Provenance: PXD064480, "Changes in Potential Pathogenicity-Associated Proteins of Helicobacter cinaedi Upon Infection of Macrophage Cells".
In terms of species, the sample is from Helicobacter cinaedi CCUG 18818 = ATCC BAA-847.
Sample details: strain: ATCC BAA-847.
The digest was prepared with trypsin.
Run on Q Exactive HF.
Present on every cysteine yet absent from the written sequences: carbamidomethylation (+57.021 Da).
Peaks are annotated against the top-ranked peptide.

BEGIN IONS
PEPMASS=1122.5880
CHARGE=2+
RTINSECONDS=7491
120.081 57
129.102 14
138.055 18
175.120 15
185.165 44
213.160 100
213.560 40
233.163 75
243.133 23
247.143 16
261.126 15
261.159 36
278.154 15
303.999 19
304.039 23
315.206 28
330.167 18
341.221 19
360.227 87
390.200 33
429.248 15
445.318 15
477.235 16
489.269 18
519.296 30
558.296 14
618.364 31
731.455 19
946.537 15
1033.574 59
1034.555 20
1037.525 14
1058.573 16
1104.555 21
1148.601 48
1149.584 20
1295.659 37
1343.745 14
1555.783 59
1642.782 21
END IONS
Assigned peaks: {"120.081": "imm F", "129.102": "y1-H2O", "185.165": "a2", "213.160": "b2", "233.163": "int. FI-CO", "243.133": "int. IE", "247.143": "int. VF", "261.126": "y2-NH3", "261.159": "int. FI", "278.154": "y2", "330.167": "int. IES", "341.221": "int. QLV", "360.227": "b3", "390.200": "int. FIE", "477.235": "int. FIES", "489.269": "int. VFIE", "519.296": "y4", "618.364": "y5", "731.455": "y6", "946.537": "y8", "1033.574": "y9", "1148.601": "y10", "1295.659": "y11", "1555.783": "y13"}
Putative IDs:
1. LVFIESPYFN(+0.98)SSQLVQLMK, 0.95
PTMs: deamidation on N10 | Formula: C105H162N22O30S | Error: +3.0 ppm | Matched intensity: 74% | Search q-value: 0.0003 | Protein: Uncharacterized protein (HCBAA847_1551, A0AAI8MNJ4) | Residues: 366-384 | Measured neutral mass: 2243.161 Da | Order not shown by the fragments: L1-V2, I4-S6, P7-Y8, S12-Q13, Q16-L17, M18-K19